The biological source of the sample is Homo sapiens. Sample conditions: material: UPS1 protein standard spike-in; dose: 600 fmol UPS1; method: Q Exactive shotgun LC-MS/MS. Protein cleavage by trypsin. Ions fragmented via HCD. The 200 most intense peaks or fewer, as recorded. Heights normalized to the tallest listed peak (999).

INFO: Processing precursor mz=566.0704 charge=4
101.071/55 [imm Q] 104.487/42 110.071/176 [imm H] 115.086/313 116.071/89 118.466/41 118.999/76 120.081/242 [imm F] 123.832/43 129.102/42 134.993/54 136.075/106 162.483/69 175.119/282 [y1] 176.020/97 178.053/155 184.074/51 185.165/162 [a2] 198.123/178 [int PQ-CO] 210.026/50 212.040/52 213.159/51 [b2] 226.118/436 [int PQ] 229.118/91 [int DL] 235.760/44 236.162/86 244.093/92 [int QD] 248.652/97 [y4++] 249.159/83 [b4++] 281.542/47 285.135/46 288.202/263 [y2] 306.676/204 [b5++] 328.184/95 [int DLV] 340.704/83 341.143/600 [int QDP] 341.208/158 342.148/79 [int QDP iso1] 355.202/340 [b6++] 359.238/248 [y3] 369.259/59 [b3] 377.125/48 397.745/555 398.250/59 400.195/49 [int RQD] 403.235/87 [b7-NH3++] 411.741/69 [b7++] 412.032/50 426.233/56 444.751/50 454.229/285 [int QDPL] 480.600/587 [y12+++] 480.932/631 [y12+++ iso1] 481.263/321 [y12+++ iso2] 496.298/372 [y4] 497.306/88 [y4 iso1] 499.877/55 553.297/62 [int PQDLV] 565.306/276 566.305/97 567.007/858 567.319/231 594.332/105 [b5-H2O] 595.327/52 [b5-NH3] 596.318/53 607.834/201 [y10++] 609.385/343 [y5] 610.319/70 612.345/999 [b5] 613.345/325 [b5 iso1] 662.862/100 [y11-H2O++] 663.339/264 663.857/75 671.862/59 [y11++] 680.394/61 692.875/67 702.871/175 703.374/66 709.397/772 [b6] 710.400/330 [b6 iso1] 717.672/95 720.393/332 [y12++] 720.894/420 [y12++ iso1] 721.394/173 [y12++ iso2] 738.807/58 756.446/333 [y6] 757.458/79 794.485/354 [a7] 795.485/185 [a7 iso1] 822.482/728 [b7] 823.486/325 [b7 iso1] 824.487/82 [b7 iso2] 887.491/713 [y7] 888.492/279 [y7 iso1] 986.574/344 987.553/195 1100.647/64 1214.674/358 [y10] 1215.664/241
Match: LVRQDPLPQDLVMFLHALR
How sure: 99%
Competing matches: n/a
Modified residues: none | Chemical formula: C103H169N29O26S | Theoretical neutral mass: 2260.2514 Da | Matched intensity: 70% | Backbone bonds with an ion: 15 of 18 | From protein: Pseudouridylate synthase RPUSD2 (RPUSD2, Q8IZ73) | Position in protein: 504-522 | Protein's organism: Homo sapiens | Measured neutral mass: 2260.252 Da | Order taken from the database: L1-V2, D10-V12